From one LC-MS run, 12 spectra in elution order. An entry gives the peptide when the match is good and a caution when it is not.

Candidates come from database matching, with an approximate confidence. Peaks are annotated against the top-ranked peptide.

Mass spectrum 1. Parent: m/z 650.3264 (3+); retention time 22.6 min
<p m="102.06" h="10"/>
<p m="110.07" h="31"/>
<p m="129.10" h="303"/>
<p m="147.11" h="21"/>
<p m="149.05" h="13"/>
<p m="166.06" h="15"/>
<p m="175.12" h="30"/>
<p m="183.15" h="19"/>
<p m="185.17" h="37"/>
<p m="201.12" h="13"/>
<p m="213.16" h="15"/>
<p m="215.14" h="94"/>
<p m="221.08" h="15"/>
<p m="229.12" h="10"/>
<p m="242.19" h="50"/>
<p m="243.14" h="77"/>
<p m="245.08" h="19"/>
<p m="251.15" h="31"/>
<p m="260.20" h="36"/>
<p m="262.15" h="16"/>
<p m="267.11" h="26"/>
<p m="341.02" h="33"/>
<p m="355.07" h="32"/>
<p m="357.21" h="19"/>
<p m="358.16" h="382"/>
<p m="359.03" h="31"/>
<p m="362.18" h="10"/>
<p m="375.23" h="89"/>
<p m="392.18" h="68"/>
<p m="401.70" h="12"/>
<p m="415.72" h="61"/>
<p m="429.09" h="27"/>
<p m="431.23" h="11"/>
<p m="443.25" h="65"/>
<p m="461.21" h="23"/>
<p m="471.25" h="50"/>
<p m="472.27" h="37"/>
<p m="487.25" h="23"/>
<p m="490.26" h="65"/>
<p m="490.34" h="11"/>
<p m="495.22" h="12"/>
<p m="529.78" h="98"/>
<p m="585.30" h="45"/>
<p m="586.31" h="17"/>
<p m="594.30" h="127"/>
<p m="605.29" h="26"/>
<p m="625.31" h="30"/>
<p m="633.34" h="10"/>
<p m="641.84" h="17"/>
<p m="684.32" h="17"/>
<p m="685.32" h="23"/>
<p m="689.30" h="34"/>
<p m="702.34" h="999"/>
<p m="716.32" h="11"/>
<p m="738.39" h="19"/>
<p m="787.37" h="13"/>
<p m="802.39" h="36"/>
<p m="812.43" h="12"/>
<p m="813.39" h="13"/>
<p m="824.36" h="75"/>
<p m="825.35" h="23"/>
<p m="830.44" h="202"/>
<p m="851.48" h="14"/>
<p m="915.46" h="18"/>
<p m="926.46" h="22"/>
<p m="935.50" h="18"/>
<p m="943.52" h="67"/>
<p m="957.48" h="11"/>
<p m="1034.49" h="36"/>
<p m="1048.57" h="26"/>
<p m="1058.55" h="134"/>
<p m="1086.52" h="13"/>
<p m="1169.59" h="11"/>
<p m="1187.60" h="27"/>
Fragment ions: 147.11 y1 +K; 495.22 y5; 689.30 y7 +GH; 802.39 y8 +I; 401.70 y8^2; 915.46 y9 +I; 267.11 b2 +HE; 824.36 b8; 461.21 b9^2 +P; 1034.49 b10 +I; 129.10 y1-H2O; 431.23 y5-CH4SO; 625.31 y7-CH4SO; 738.39 y8-CH4SO; 851.48 y9-CH4SO; 362.18 b3-H2O; 102.06 imm. E; 110.07 imm. H
Proposed peptide: HELNTN(+0.98)GGPIIIGHSM(+15.99)GGK, moderate / HELN(+0.98)TNGGPIIIGHSM(+15.99)GGK, very low
Neutral mass: 1947.957 Da

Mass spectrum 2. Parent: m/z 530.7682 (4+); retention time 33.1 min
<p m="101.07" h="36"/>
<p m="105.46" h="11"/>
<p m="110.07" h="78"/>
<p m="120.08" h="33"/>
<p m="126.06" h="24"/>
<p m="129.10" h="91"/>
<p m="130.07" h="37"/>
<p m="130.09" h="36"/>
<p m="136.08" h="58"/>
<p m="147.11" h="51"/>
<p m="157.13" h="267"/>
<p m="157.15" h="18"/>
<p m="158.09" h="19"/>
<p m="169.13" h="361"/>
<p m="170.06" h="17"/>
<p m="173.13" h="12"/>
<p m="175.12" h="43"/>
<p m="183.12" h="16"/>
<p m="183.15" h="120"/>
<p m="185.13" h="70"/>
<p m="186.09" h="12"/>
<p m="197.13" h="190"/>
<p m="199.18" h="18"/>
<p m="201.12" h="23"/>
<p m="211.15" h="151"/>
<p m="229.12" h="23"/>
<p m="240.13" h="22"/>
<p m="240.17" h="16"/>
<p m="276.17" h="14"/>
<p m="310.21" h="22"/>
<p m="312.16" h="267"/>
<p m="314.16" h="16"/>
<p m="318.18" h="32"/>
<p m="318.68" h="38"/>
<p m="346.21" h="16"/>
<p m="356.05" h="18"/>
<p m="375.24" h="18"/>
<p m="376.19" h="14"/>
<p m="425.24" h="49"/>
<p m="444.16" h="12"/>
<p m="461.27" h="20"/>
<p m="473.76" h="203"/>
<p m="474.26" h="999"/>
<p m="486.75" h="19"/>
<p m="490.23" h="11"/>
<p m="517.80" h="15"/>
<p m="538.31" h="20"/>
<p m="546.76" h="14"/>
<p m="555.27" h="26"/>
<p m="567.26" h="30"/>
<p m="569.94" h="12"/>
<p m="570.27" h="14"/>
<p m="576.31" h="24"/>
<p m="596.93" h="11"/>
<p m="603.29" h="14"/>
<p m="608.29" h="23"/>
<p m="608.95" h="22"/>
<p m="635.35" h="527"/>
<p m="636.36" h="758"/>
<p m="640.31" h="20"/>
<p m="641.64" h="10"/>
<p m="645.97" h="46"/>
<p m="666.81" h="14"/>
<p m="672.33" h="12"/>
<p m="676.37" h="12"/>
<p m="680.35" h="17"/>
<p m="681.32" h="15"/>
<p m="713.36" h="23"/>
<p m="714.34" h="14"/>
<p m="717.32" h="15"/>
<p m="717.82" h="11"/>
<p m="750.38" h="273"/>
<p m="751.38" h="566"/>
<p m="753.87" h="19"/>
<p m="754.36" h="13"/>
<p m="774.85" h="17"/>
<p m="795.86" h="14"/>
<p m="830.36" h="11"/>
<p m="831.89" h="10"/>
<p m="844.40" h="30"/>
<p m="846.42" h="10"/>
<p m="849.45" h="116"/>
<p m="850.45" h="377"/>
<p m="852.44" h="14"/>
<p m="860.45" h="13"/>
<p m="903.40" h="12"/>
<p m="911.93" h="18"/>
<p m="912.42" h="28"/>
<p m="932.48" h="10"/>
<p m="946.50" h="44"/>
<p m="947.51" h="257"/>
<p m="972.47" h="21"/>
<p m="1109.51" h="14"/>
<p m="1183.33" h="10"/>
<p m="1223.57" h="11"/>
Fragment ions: 147.11 y1 +K; 346.21 y3 +AQ; 576.31 y5 +TE; 713.36 y6 +H; 844.40 y7 +M; 972.47 y8 +Q; 1109.51 y9 +H; 555.27 y9^2; 753.87 y12^2 +HLF; 569.94 y14^3 +NS; 911.93 y15^2 +N(+0.98); 608.29 y15^3; 645.97 y16^3 +L; 185.13 b2 +AL; 751.38 b7; 376.19 b7^2; 129.10 y1-H2O; 130.09 y1-NH3; 229.12 y4-H2O^2; 903.40 y15-NH3^2; 157.13 a2; 101.07 imm. Q; 110.07 imm. H; 120.08 imm. F; 570.27 y14^3 iso1
Proposed peptide: ALLN(+0.98)NSHLFHQMHTEAQK, low / ALLNN(+0.98)SHLFHQMHTEAQK, low
Neutral mass: 2119.044 Da

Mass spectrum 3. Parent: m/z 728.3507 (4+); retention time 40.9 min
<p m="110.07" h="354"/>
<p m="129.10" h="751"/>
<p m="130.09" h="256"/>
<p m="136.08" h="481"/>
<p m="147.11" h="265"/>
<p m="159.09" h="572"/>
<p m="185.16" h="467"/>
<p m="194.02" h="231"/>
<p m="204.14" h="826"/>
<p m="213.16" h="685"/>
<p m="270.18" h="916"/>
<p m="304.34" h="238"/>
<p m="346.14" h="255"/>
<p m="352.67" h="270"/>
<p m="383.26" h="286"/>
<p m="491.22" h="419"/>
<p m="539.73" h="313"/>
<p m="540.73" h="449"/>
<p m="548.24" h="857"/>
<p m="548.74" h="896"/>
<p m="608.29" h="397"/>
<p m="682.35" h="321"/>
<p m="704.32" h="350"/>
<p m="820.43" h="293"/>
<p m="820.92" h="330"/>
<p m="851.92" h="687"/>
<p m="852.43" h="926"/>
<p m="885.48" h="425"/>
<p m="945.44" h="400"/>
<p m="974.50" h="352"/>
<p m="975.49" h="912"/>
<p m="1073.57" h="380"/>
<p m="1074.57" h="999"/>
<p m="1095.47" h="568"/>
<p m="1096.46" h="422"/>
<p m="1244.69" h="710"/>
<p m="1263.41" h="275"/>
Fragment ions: 147.11 y1 +K; 204.14 y2 +G; 885.48 y8; 851.92 y15^2; 704.32 b7; 352.67 b7^2; 491.22 b9^2 +YN; 1095.47 b10 +N; 548.24 b10^2; 129.10 y1-H2O; 130.09 y1-NH3; 539.73 b10-NH3^2; 110.07 imm. H; 136.08 imm. Y; 159.09 imm. W; 548.74 b10^2 iso1
Proposed peptide: TGHGHVN(+0.98)YNNIPSVM(+15.99)YSHPEVAWVGK, moderate
Neutral mass: 2909.374 Da

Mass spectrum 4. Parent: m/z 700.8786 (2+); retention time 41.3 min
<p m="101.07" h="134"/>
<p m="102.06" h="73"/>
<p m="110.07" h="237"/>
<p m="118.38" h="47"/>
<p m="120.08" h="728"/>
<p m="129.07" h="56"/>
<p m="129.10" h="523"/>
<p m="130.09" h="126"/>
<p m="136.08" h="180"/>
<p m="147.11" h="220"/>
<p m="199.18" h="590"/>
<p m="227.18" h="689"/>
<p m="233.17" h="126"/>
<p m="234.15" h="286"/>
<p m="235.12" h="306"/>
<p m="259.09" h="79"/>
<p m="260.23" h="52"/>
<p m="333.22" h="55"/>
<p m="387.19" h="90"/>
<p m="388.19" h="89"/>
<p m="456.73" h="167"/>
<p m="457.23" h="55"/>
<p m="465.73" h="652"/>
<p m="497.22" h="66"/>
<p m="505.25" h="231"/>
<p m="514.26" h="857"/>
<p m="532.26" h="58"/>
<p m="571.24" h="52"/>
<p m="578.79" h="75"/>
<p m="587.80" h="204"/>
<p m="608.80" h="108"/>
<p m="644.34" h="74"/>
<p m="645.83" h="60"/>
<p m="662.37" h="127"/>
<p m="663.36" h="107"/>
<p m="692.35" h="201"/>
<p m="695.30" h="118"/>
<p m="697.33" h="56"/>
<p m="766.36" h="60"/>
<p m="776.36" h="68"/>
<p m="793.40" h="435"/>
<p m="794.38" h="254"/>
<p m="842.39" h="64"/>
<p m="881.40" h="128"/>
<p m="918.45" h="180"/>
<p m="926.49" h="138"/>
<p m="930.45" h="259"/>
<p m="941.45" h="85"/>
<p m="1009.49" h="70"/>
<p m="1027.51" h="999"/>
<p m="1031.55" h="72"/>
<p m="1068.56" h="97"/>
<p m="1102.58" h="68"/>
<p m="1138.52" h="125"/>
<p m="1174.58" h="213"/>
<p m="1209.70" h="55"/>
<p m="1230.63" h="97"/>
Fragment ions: 147.11 y1 +K; 234.15 y2 +S; 333.22 y3 +V; 692.35 y6 +TEE; 793.40 y7 +T; 930.45 y8 +H; 465.73 y8^2; 1027.51 y9 +P; 514.26 y9^2; 1174.58 y10 +F; 587.80 y10^2; 644.34 y11^2 +L; 227.18 b2 +IL; 1068.56 b9; 129.10 y1-H2O; 130.09 y1-NH3; 776.36 y7-NH3; 388.19 y7-H2O^2; 456.73 y8-H2O^2; 1009.49 y9-H2O; 505.25 y9-H2O^2; 578.79 y10-H2O^2; 199.18 a2; 235.12 internal PH; 259.09 internal EE; 695.30 internal PHTTEE; 102.06 imm. E; 110.07 imm. H; 120.08 imm. F
Proposed peptide: ILFPHTTEEVSK, very high
Monoisotopic mass: 1399.7347 Da
Neutral mass: 1399.743 Da
Order taken from the database: T7-E9

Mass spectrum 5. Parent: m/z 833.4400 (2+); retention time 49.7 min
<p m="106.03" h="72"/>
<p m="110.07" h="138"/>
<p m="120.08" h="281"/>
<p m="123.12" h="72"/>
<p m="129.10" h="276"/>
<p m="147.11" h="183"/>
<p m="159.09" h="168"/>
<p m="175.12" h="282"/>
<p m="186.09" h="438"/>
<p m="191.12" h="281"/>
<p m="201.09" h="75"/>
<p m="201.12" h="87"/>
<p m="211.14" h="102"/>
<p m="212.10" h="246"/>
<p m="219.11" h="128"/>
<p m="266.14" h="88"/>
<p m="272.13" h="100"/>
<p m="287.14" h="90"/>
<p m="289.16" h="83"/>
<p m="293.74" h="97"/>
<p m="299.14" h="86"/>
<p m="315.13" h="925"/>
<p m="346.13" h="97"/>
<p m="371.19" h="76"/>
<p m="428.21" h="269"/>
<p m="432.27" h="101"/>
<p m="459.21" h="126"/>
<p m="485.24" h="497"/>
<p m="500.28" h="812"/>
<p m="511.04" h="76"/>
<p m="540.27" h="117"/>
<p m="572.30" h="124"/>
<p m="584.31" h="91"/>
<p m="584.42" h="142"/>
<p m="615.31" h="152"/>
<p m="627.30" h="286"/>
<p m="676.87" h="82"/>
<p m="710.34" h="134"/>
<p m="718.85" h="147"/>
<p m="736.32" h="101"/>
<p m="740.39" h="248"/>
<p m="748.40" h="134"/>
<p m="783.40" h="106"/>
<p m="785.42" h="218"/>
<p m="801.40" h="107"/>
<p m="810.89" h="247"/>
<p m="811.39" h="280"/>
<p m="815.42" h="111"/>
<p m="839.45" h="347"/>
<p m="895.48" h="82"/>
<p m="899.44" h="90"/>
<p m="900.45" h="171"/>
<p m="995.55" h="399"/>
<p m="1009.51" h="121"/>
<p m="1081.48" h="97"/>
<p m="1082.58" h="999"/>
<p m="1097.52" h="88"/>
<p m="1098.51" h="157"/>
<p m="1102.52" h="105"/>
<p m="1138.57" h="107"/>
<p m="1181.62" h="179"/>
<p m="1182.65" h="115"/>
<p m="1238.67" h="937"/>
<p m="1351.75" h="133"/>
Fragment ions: 175.12 y1 +R; 289.16 y3 +GG; 540.27 y5 +NH; 627.30 y6 +S; 740.39 y7 +L; 839.45 y8 +V; 995.55 y10 +GV; 1082.58 y11 +S; 1238.67 y13 +GV; 1351.75 y14 +I; 186.09 b2 +(+43.01)-AA; 315.13 b3 +E; 428.21 b4 +I; 485.24 b5 +G; 584.31 b6 +V; 710.34 b8-H2O; 287.14 a3; 201.09 internal AE; 201.12 internal LS; 371.19 internal AEIG; 110.07 imm. H
Proposed peptide: (+43.01)-AAEIGVSGVVLSNHGGR, high
Monoisotopic mass: 1664.8594 Da
Neutral mass: 1664.865 Da
Order taken from the database: A1-A2, G8-V9, N13-H14

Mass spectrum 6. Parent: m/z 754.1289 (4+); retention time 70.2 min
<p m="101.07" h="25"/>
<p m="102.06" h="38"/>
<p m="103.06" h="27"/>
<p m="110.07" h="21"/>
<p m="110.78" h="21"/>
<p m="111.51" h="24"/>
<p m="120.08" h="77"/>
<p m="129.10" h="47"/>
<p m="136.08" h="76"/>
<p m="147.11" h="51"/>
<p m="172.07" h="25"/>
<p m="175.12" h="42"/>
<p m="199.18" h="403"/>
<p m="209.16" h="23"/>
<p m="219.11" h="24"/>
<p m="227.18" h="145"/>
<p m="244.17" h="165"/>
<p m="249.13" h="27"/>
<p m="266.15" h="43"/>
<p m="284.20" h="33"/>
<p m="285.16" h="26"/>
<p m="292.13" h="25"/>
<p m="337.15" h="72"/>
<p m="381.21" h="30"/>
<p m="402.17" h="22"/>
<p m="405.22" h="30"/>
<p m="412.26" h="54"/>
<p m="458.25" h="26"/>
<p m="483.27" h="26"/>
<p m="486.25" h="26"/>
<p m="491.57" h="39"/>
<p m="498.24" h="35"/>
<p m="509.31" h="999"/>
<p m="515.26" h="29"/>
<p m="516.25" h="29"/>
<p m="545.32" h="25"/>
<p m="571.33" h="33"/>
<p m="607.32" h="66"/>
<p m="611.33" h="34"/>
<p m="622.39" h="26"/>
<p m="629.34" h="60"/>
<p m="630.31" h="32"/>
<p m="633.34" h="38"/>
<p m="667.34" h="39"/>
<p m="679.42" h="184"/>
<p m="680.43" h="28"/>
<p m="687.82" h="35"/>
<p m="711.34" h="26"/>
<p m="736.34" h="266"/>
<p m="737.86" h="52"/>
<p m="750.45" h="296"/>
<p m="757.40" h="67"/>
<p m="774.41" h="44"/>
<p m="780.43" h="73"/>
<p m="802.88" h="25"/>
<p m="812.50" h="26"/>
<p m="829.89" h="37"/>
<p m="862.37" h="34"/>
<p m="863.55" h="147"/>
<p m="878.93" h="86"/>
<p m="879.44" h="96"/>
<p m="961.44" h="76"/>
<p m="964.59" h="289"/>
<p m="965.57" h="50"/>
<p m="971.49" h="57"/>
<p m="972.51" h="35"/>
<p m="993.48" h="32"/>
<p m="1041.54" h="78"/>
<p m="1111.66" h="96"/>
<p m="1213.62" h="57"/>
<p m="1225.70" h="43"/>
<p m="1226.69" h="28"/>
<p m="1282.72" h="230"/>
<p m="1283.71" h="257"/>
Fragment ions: 175.12 y1 +R; 862.37 y7; 961.44 y8 +V; 630.31 y11^2 +GQI; 687.82 y12^2 +N(+0.98); 736.34 y13^2 +P; 971.49 b10; 486.25 b10^2; 1213.62 b12 +LE; 607.32 b12^2; 101.07 imm. Q; 102.06 imm. E; 110.07 imm. H; 136.08 imm. Y
Proposed peptide: YGSLHGSVLGLEVVMPN(+0.98)GQIVNSMHSMR, low
Neutral mass: 3012.486 Da

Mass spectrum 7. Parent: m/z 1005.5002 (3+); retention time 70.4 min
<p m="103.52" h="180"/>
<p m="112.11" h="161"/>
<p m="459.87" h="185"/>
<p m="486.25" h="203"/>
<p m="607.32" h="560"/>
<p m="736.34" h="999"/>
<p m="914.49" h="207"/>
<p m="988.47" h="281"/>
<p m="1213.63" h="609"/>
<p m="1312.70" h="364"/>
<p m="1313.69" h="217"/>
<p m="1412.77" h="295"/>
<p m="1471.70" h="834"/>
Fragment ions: 1471.70 y13; 736.34 y13^2; 914.49 b9; 486.25 b10^2 +G; 1213.63 b12 +LE; 607.32 b12^2; 1312.70 b13 +V
Proposed peptide: YGSLHGSVLGLEVVMPN(+0.98)GQIVNSMHSMR selected as M+1, low / YGSLHGSVLGLEVVMPNGQIVN(+0.98)SMHSMR selected as M+1, very low
Neutral mass: 3013.479 Da (M+1 peak)

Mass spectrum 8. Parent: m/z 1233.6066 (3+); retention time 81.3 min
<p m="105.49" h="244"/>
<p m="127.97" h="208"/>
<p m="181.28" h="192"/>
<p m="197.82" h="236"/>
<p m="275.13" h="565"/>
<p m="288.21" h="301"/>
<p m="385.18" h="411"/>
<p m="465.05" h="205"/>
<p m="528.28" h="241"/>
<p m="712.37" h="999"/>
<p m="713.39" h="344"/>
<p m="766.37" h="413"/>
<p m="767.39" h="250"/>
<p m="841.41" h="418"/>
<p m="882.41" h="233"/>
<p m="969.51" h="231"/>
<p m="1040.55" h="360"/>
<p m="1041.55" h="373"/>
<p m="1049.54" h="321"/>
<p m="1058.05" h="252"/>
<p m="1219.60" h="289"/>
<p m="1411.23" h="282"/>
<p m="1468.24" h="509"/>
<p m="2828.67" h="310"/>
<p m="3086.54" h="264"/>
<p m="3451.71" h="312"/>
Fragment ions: 528.28 y5; 712.37 y7 +PS; 841.41 y8 +E; 969.51 y9 +K; 1040.55 y10 +A; 275.13 b2 +HH; 766.37 b6; 385.18 b3-H2O; 1041.55 y10 iso1
Proposed peptide: HHQTYVN(+0.98)GFNTAVDQFQELSDLLAKEPSPANAR, very low / HHQTYVNGFNTAVDQ(+0.98)FQELSDLLAKEPSPANAR, very low / HHQTYVNGFN(+0.98)TAVDQFQELSDLLAKEPSPANAR, very low / HHQTYVNGFNTAVDQFQ(+0.98)ELSDLLAKEPSPANAR, very low
Neutral mass: 3697.798 Da

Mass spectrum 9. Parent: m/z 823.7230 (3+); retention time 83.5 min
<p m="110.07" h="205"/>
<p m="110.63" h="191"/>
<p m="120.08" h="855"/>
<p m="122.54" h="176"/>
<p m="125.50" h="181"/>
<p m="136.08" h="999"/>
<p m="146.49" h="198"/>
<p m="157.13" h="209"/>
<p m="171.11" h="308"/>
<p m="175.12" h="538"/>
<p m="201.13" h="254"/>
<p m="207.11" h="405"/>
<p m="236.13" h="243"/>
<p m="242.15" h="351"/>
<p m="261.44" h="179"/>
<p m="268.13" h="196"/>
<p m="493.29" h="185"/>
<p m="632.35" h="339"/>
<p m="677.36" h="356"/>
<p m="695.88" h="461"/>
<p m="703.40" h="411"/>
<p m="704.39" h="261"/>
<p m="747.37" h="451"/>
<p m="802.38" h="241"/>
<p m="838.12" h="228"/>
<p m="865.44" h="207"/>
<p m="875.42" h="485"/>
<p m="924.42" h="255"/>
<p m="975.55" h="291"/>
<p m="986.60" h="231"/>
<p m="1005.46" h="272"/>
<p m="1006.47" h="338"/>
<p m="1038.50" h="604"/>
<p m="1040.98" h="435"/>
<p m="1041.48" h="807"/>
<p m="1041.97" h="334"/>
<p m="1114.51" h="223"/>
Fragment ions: 175.12 y1 +R; 632.35 y5; 703.40 y6 +A; 1005.46 y18^2; 1040.98 y19^2 +A; 1114.51 y20^2 +F; 242.15 b3 +GAI; 924.42 b9; 120.08 imm. F; 136.08 imm. Y; 1041.48 y19^2 iso1
Proposed peptide: GAIFAYDEGFATDDGTLATAVWR plus a sodium ion in place of a proton (+21.982 Da), site not determined, low
Neutral mass: 2468.147 Da

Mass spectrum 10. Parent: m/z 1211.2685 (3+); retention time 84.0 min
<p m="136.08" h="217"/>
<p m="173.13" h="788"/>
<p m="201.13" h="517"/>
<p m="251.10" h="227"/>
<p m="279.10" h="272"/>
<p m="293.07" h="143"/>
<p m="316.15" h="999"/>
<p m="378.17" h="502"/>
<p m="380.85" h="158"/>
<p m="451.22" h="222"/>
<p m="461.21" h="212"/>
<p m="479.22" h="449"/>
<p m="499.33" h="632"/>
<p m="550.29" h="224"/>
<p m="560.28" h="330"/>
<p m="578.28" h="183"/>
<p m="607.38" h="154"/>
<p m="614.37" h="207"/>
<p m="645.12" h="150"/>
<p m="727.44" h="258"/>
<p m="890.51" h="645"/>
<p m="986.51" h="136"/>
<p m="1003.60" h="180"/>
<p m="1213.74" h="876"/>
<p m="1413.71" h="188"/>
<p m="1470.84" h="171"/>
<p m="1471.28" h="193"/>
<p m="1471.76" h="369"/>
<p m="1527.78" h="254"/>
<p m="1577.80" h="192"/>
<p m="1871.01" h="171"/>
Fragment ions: 499.33 y4; 614.37 y5 +D; 727.44 y6 +L; 890.51 y7 +Y; 1003.60 y8 +I; 1213.74 y10 +PL; 607.38 y10^2; 1470.84 y12 +QQ(+0.98); 1871.01 y16; 1413.71 y24^2; 1527.78 y26^2 +ID; 201.13 b2 +TV; 316.15 b3 +D; 479.22 b4 +Y; 578.28 b5 +V; 461.21 b4-H2O; 560.28 b5-H2O; 173.13 a2; 451.22 a4; 550.29 a5; 251.10 internal YS; 279.10 internal DY; 378.17 internal VDY; 136.08 imm. Y
Proposed peptide: TVDYVIDFYSTDLNDANSQQQ(+0.98)PLIYLDVRPK, very low / TVDYVIDFYSTDLNDAN(+0.98)SQQQPLIYLDVRPK, very low / TVDYVIDFYSTDLNDANSQQ(+0.98)QPLIYLDVRPK, very low / TVDYVIDFYSTDLN(+0.98)DANSQQQPLIYLDVRPK, very low
Neutral mass: 3630.784 Da

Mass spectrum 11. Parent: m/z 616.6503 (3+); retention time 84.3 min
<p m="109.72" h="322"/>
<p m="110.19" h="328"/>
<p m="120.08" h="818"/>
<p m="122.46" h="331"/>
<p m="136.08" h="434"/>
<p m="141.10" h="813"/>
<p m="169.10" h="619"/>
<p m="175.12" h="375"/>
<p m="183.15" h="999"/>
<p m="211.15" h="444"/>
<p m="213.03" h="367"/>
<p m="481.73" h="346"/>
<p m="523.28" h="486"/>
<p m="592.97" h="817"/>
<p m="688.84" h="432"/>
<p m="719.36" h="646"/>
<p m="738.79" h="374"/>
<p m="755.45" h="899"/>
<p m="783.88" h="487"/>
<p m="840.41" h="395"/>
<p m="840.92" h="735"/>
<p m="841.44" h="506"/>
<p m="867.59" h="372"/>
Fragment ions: 175.12 y1 +R; 755.45 y6; 719.36 y12^2; 783.88 y13^2 +E; 840.41 y14^2 +I; 592.97 y15^3 +P; 169.10 b2 +AP; 141.10 a2; 840.92 y14^2 iso1
Proposed peptide: APIEVLAETMPILEQR and a calcium ion in place of two protons (+37.947 Da), position not fixed by the fragments, low
Neutral mass: 1846.929 Da

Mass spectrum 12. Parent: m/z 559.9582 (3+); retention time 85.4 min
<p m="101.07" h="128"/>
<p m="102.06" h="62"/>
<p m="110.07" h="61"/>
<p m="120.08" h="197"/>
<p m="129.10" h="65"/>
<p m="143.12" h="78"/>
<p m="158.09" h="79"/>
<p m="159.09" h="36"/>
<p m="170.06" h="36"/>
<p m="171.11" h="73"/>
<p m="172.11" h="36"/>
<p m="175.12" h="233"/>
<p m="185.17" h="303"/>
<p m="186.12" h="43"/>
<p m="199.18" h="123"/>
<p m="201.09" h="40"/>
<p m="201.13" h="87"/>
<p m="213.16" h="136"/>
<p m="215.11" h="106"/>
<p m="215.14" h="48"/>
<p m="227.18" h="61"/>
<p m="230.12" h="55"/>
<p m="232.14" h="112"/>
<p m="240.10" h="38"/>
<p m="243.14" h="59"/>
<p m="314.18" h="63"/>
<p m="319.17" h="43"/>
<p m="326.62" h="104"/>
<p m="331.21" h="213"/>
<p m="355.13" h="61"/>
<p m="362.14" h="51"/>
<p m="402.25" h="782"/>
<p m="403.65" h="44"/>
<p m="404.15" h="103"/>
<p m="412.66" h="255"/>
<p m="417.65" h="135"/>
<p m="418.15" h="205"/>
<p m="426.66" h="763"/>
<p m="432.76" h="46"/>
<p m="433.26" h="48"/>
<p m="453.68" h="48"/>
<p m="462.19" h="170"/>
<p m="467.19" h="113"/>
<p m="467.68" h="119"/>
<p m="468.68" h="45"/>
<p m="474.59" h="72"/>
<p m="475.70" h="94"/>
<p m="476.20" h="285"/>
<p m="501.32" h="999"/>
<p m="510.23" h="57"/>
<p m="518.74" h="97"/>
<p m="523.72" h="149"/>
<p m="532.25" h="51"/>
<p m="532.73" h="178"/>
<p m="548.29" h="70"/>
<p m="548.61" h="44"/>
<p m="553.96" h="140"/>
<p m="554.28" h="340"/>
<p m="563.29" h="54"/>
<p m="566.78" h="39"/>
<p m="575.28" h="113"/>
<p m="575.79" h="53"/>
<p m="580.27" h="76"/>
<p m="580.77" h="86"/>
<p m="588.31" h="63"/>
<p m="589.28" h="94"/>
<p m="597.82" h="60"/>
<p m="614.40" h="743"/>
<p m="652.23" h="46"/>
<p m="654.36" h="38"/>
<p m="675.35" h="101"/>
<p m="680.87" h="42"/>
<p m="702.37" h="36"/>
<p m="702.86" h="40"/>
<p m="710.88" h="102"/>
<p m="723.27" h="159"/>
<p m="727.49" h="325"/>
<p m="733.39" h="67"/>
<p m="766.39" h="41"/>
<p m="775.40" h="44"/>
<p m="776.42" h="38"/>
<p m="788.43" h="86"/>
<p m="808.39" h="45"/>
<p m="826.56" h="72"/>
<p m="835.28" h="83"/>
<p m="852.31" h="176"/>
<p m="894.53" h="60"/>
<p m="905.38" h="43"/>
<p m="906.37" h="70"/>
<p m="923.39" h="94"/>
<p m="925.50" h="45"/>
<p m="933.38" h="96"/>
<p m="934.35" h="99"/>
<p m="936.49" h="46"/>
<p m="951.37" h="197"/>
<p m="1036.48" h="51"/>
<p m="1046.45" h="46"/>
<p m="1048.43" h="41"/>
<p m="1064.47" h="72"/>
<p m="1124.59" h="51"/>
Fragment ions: 175.12 y1 +R; 232.14 y2 +G; 331.21 y3 +V; 402.25 y4 +A; 501.32 y5 +V; 614.40 y6 +L; 727.49 y7 +L; 826.56 y8 +V; 710.88 y13^2; 775.40 y14^2 +E; 652.23 b5; 723.27 b6 +A; 852.31 b7 +E; 951.37 b8 +V; 1064.47 b9 +L; 158.09 y1-NH3; 215.11 y2-NH3; 314.18 y3-NH3; 588.31 y11-H2O^2; 702.37 y13-NH3^2; 766.39 y14-H2O^2; 240.10 b2-H2O; 355.13 b3-NH3; 835.28 b7-NH3; 933.38 b8-H2O; 934.35 b8-NH3; 1046.45 b9-H2O; 101.07 a1; 230.12 a2; 923.39 a8; 553.96 p-H2O^3; 554.28 p-NH3^3; 143.12 internal VA-CO; 171.11 internal VA; 185.17 internal VL-CO; 199.18 internal LL-CO; 201.09 internal AE; 213.16 internal VL; 227.18 internal LL; 102.06 imm. E; 702.86 y13-NH3^2 iso1
Proposed peptide: QENLEAEVLLVAVGR and a calcium ion in place of two protons (+37.947 Da), position not fixed by the fragments, high
Neutral mass: 1676.853 Da

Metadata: Material from Saccharomyces cerevisiae was analysed. Conditions of this sample: material: mitochondria; genotype: wild type; method: Orbitrap Exploris 480, DDA positive mode. Protein digestion was performed with trypsin. The method of fragmentation was HCD.